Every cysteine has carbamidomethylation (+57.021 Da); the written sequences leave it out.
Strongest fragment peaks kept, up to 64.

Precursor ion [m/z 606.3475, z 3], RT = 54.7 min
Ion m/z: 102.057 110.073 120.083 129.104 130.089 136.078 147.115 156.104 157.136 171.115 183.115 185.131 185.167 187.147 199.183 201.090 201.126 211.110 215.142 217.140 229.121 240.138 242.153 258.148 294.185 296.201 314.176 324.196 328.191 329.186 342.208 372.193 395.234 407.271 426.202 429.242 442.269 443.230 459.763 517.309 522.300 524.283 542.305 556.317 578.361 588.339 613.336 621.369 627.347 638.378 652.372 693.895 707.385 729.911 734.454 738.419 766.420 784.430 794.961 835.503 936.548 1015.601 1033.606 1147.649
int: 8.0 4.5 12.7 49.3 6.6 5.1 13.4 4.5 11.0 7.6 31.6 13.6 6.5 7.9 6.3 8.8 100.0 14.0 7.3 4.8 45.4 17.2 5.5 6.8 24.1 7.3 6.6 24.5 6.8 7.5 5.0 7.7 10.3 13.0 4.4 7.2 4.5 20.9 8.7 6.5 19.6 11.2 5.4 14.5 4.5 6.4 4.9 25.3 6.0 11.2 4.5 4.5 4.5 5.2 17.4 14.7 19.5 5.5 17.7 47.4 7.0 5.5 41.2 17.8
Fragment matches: y1 +K (147.115) | y2 +F (294.185) | y3 +I (407.271) | y4 +D (522.300) | y5 +V (621.369) | y6 +L (734.454) | y7 +T (835.503) | y8 +T (936.548) | y9 +P (1033.606) | y9++ (517.309) | y10 +N (1147.649) | y11++ +K (638.378) | y13++ +AE (738.419) | y14++ +I (794.961) | b2 +EV (229.121) | b3 +I (342.208) | b7 (784.430) | y1-H2O (129.104) | y1-NH3 (130.089) | y9-H2O (1015.601) | y12-H2O++ (693.895) | y13-NH3++ (729.911) | b2-H2O (211.110) | b3-H2O (324.196) | b4-H2O (395.234) | b5-H2O (524.283) | b6-H2O (652.372) | b7-H2O (766.420) | a1 (102.057) | a2 (201.126) | internal-IA-CO (157.136) | internal-IA (185.131) | internal-TL-CO (187.147) | internal-AE (201.090) | internal-TL (215.142) | internal-EK-H2O (240.138) | internal-EK (258.148) | internal-IAE (314.176) | internal-LVD (328.191) | internal-AEK (329.186) | internal-EKN (372.193) | internal-TLVD (429.242) | internal-IAEK (442.269) | internal-AEKN (443.230) | internal-PTTLVD (627.347) | F immonium (120.083)
Call: EVIAEKNPTTLVDIFK - 99%
Modified residues: none; Chemical formula: C83H137N19O26; Precursor error: +12.3 ppm; Share of listed intensity explained: 85%; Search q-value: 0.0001; Protein match: phosphoenolpyruvate--glycerone phosphotransferase (dhaL, A0A2R8A430); Protein positions: 49-64; Stretches of unproven order: E1-V2, A4-E5

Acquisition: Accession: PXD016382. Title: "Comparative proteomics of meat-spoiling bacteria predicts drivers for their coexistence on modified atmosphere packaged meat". Conditions of this sample: material: bacterial cells; medium: meat simulation medium; time: exponential growth phase. The protease used was trypsin. Mass spectrometer: Q Exactive HF-X. Fragmentation method: HCD.